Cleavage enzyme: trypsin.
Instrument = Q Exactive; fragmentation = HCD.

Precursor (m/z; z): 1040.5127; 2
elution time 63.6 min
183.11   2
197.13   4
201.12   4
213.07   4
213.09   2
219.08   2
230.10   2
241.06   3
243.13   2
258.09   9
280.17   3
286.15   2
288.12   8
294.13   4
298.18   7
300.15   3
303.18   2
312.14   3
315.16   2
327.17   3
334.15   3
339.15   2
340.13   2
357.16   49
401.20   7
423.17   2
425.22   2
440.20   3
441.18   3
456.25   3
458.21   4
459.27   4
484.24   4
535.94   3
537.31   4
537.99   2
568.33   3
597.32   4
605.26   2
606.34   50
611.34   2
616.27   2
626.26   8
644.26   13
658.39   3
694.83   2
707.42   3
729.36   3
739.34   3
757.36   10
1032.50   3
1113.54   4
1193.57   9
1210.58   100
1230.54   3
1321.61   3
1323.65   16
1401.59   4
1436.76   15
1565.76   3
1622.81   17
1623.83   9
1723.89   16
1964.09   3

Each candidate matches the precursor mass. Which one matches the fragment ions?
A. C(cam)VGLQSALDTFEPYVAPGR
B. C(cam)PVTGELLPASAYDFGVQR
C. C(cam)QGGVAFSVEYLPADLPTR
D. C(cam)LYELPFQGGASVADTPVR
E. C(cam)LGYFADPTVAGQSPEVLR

Option B. Matched b and y ions per candidate: 1 for A, 14 for B, 0 for C, 0 for D and 0 for E.

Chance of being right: 99%
Labelled peaks: 183.11 is internal VT-H2O, 197.13 is internal PV, 201.12 is internal VT, 230.10 is a2, 243.13 is internal EL, 258.09 is b2, 280.17 is internal PVT-H2O, 286.15 is y2-NH3, 288.12 is internal TGE, 298.18 is internal PVT, 300.15 is internal GEL, 303.18 is y2, 327.17 is internal PASA, 339.15 is b3-H2O, 357.16 is b3, 401.20 is internal TGEL, 440.20 is b4-H2O, 458.21 is b4, 459.27 is y4, 484.24 is internal PVTGE, 597.32 is internal PVTGEL, 605.26 is internal PASAYD, 606.34 is y5, 626.26 is b6-H2O, 644.26 is b6, 729.36 is a7, 739.34 is b7-H2O, 757.36 is b7, 1113.54 is y10, 1193.57 is y11-NH3, 1210.58 is y11, 1323.65 is y12, 1436.76 is y13, 1622.81 is y15, 1723.89 is y16